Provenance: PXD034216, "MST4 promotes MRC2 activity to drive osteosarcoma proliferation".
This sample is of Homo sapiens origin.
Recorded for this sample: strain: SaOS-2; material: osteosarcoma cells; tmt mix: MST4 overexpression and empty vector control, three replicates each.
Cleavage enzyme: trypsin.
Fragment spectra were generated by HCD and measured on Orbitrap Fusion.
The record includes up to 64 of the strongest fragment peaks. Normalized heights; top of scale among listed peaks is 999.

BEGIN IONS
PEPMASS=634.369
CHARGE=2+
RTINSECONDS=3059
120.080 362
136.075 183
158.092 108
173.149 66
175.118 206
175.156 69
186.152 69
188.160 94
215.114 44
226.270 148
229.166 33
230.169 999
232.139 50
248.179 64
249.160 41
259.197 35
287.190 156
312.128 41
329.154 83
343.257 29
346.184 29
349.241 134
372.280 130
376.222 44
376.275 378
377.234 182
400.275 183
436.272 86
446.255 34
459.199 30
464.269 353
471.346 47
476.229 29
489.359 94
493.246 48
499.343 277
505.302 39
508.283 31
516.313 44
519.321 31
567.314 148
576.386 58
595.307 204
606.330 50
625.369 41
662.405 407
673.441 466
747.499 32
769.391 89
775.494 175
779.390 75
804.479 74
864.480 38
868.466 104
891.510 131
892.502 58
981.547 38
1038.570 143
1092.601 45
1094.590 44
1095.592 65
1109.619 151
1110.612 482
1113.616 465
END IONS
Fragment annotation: 120.08 -> imm F, 136.08 -> imm Y, 158.09 -> y1-NH3+, 175.12 -> y1+, 215.11 -> y2-NH3+, 230.17 -> cleaved tag, 232.14 -> y2+, 259.20 -> a1+, 287.19 -> b1+, 329.15 -> y3-NH3+, 346.18 -> y3+, 372.28 -> a2+, 376.22 -> internal-IVY, 400.28 -> b2+, 471.35 -> a3+, 476.23 -> y4-NH3+, 493.25 -> y4+, 499.34 -> b3+, 606.33 -> y5+, 625.37 -> parent-H2O++, 662.41 -> b4+, 769.39 -> y6+, 775.49 -> b5+, 868.47 -> y7+, 981.55 -> y8+
Assignment: [TMT6plex]-GIVYIFNGR (prob. 99%)
Share of listed intensity explained: 45%; Bonds covered: 8 of 8; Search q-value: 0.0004